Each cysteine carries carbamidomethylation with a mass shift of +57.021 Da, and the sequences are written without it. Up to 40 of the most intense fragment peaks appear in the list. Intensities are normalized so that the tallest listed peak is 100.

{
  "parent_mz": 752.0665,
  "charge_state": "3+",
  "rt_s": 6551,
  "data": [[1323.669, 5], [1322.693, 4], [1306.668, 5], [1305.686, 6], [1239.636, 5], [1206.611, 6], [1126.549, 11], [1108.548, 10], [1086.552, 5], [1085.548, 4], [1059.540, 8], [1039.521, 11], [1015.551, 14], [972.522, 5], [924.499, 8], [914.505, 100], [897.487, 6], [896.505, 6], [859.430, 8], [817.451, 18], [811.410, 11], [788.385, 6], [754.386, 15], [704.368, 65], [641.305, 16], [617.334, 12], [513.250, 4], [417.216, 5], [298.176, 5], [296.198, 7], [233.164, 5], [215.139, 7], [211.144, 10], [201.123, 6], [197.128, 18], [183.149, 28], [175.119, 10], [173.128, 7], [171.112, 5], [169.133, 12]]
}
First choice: LFDHQLGLDSLTPISSIQNR
Estimated confidence: 0.99
Mods: none; Calculated monoisotopic mass: 2253.1753 Da; Precursor error: +1.0 ppm; Explained intensity: 83%; Cleavages seen: 14 of 19
Peak labels: 171.11 = int. LG, 173.13 = int. SL-CO, 175.12 = y1, 183.15 = int. PI-CO, 197.13 = int. LT-H2O, 201.12 = int. SL, 211.14 = int. PI, 215.14 = int. LT, 233.16 = a2, 298.18 = int. PIS, 417.22 = y3, 513.25 = b4, 617.33 = y5, 641.31 = b5, 704.37 = y6, 754.39 = b6, 811.41 = b7, 817.45 = y7, 897.49 = y8-NH3, 914.51 = y8, 924.50 = b8, 1015.55 = y9, 1039.52 = b9, 1108.55 = b10-H2O, 1126.55 = b10, 1239.64 = b11, 1323.67 = b12-NH3

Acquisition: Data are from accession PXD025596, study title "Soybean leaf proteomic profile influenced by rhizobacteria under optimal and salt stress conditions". Species of origin: Glycine max. Sample details: material: leaf; setting: growth chamber, vermiculite; time: 28 days after planting. Proteins were subjected to digestion with trypsin. Acquisition was done on Q Exactive HF.